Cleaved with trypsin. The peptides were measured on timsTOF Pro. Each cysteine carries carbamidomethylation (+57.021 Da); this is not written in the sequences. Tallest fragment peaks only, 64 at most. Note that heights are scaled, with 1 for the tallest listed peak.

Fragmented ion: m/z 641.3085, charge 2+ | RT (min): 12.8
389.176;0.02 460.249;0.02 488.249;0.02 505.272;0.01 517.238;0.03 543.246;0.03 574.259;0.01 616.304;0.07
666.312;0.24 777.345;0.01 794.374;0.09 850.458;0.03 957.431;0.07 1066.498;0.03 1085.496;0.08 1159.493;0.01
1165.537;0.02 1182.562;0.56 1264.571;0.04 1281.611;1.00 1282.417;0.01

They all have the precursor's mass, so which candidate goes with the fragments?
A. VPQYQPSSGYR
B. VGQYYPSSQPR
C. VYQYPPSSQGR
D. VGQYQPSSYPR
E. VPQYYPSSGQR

Option A, VPQYQPSSGYR.

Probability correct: 99%
Peaks accounted for: 666.312 y6 | 794.374 y7 | 957.431 y8 | 1085.496 y9 | 543.246 y9(2+) | 1182.562 y10 | 488.249 b4 | 616.304 b5 | 777.345 y7-17 | 389.176 y7-17(2+) | 1165.537 y10-17 | 460.249 a4 | 1281.611 p | 517.238 int. PQYQ